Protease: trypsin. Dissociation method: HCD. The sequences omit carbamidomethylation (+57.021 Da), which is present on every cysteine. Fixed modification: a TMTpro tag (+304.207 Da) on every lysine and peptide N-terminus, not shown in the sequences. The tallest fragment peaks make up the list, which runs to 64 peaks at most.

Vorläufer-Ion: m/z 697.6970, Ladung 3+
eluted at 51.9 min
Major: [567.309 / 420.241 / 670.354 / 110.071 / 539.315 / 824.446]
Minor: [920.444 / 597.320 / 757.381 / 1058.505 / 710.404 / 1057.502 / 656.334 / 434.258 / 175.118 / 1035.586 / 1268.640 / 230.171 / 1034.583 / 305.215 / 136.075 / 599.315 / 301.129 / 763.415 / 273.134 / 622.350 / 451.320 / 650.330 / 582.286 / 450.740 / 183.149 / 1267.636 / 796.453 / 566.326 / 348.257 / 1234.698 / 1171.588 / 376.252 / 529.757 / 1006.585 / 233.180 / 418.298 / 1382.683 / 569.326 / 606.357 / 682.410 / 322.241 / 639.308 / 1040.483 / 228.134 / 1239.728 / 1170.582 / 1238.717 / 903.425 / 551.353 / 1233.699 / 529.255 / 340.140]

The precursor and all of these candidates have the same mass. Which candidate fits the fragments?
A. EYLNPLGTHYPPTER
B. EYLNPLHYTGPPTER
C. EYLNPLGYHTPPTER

B, which is EYLNPLHYTGPPTER. b and y ions matched: 11 for A, 14 for B and 11 for C.

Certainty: very high, 99%
Explained peaks: y1 at 175.118; y5 at 599.315; y6 at 656.334; y7 at 757.381; y8 at 920.444; y9 at 1057.502; y9 2+ at 529.255; y10 at 1170.582; y11 at 1267.636; b1 at 434.258; b2 at 597.320; b3 at 710.404; b4 at 824.446; b6 at 1034.583; y5-NH3 at 582.286; y6-NH3 at 639.308; y8-NH3 at 903.425; y9-NH3 at 1040.483; a2 at 569.326; a3 at 682.410; a4 at 796.453; a6 at 1006.585; imm(H) at 110.071; imm(Y) at 136.075; intact tag at 305.215; b6 13C at 1035.586; y9 13C at 1058.505